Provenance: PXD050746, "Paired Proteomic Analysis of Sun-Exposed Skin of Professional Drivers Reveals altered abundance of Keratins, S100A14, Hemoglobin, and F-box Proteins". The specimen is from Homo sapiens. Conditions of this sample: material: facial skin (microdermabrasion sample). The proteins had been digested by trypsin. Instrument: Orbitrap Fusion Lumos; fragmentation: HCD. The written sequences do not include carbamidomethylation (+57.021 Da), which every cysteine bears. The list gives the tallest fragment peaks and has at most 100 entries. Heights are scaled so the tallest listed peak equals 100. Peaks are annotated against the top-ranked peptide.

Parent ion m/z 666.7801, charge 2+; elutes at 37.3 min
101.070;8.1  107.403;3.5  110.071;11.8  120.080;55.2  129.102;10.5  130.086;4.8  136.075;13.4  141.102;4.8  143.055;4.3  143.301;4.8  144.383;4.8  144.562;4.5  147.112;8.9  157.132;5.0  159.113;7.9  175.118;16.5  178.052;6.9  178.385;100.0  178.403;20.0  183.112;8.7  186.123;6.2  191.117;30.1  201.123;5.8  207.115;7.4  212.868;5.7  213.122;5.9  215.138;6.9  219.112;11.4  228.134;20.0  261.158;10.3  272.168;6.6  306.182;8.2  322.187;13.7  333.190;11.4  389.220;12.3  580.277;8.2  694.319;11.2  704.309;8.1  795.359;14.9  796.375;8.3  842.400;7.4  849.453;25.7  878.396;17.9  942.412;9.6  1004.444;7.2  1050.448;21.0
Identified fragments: 120.080 -> Imm-F; 191.117 -> a2; 1050.448 -> y9-CH4SO; 878.396 -> y7-CH4SO; 175.118 -> y1; 795.359 -> y6; 322.187 -> y2; 219.112 -> b2; 694.319 -> y5; 942.412 -> y7; 580.277 -> y4
Top hit: AFGDM[+15.9949]TNEEFR
Chance of being right: 99%
Modified residues: oxidation on M5 | Formula: C56H81N15O21S | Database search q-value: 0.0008 | Protein's organism: Homo sapiens | Neutral mass: 1331.546 Da | Specificity: one end was not made by the enzyme | Order not shown by the fragments: A1-F2, G3-D4